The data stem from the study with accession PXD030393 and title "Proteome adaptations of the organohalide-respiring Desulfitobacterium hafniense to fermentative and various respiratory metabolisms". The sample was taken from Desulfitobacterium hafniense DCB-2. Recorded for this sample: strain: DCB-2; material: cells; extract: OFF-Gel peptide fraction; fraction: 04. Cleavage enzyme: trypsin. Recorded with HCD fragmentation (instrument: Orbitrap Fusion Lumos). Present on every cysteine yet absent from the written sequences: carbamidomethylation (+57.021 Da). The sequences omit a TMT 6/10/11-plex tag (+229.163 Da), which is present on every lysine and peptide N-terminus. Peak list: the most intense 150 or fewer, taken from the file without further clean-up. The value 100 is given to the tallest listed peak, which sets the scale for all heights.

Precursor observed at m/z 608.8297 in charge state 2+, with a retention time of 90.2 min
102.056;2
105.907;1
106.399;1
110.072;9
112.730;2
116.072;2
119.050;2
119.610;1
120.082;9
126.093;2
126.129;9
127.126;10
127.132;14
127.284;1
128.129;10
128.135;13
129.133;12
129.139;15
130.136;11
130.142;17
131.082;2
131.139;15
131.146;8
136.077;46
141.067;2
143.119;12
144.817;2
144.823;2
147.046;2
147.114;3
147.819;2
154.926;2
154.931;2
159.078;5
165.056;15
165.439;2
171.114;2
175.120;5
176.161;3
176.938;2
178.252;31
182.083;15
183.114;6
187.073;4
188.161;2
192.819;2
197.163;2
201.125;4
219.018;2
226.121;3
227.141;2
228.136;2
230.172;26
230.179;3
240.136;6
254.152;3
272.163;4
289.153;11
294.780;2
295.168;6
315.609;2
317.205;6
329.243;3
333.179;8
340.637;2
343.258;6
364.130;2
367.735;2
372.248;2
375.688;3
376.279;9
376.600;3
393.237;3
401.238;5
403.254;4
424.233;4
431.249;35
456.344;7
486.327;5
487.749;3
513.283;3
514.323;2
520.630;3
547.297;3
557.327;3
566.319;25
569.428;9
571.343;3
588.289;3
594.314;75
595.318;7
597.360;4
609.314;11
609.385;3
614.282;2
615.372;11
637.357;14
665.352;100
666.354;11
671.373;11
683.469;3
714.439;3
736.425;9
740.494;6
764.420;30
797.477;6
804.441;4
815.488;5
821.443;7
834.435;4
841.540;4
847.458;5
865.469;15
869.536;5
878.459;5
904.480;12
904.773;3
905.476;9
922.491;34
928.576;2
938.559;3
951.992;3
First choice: SNYAVTGLY
Certainty: 99%
Could also be: none close
Modified residues: only the fixed ones | Mass error: +9.0 ppm | Bond coverage: 8 of 8 | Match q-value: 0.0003 | Protein match: Glucose-1-phosphate thymidylyltransferase (Dhaf_4472, B8FWH6) | Protein positions: 166-174 | Taxon: Desulfitobacterium hafniense
Peak annotations:
126.129	tag reporter
127.126	tag reporter
127.132	tag reporter
128.129	tag reporter
128.135	tag reporter
129.133	tag reporter
129.139	tag reporter
130.136	tag reporter
130.142	tag reporter
131.082	TG-CO internal
131.139	tag reporter
131.146	tag reporter
136.077	immonium Y
141.067	TG-H2O internal
143.119	AV-CO internal
159.078	TG internal
171.114	AV internal
182.083	y(1)
183.114	VT-H2O internal
201.125	VT internal
230.172	tag ion
254.152	AVT-H2O internal
272.163	AVT internal
295.168	y(2)
317.205	b(1)
403.254	a(2)
431.249	b(2)
566.319	a(3)
594.314	b(3)
595.318	b(3) isotope
637.357	a(4)
665.352	b(4)
666.354	b(4) isotope
736.425	a(5)
764.420	b(5)
847.458	b(6)-H2O
865.469	b(6)
904.480	b(7)-H2O
905.476	b(7)-H2O isotope
922.491	b(7)